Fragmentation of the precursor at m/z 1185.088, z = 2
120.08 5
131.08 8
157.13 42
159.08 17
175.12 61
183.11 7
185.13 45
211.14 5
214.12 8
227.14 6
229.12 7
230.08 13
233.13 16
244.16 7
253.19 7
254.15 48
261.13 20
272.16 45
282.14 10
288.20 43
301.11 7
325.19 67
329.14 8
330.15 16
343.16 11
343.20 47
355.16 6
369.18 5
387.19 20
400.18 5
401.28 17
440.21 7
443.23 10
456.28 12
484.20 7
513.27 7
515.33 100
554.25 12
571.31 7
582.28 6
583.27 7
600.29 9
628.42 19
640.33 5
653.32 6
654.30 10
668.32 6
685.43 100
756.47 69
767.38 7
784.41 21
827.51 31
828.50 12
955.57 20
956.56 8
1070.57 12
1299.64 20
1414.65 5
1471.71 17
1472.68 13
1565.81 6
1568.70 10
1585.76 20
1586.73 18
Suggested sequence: AISALDNVNGDNDDQAAGINILR
Estimated confidence: 99%
Elemental formula: C97H161N31O38; Monoisotopic mass: 2368.1619 Da; Cleavages seen: 16 of 22; Measured neutral mass: 2368.161 Da
Assigned peaks: 175.12 y1 +R; 288.20 y2 +L; 401.28 y3 +I; 515.33 y4 +N; 628.42 y5 +I; 685.43 y6 +G; 756.47 y7 +A; 827.51 y8 +A; 955.57 y9 +Q; 1471.71 y14; 1585.76 y15 +N; 185.13 b2 +AI; 272.16 b3 +S; 343.20 b4 +A; 456.28 b5 +L; 571.31 b6 +D; 784.41 b8 +NV; 254.15 b3-H2O; 325.19 b4-H2O; 668.32 b7-NH3; 157.13 a2; 244.16 a3; 131.08 int(SA-CO); 159.08 int(SA); 214.12 int(NV); 229.12 int(LD); 230.08 int(DN); 329.14 int(DNV); 343.16 int(LDN); 387.19 int(SALD)

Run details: Cleaved with trypsin. Instrument used: Q Exactive. The software merged each recognised isotope cluster into one peak at charge 1.